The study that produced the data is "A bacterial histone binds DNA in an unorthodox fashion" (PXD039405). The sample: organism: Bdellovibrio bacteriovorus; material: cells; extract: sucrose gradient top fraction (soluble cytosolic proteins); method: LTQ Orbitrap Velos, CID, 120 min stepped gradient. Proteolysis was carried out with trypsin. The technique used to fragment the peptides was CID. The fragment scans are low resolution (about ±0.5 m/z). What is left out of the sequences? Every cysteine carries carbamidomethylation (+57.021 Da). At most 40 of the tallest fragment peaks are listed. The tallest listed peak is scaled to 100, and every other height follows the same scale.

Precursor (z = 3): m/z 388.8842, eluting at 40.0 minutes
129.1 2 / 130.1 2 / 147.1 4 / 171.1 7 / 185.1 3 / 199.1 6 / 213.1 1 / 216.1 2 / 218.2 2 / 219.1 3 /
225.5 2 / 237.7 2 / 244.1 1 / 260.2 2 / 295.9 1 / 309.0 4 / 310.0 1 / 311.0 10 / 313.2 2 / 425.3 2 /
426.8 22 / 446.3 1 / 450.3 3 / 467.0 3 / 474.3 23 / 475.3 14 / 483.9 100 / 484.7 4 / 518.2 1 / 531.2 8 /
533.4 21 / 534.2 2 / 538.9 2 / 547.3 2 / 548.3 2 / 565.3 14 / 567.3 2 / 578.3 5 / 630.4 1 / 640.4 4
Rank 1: VVNPGDHVTVK
Match confidence: 99%
Other possibilities: none
Modified residues: none
Calculated mass: 1163.6299 Da
Mass error: +0.8 ppm
Intensity explained: 60%
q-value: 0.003
Precursor neutral mass: 1163.631 Da
Order taken from the database: P4-V10
Identified fragments: 147.1 is y1, 171.1 is a2, 199.1 is b2, 313.2 is b3, 426.8 is y8²⁺, 483.9 is y9²⁺, 533.4 is y10²⁺, 565.3 is y5-H2O or b6-NH3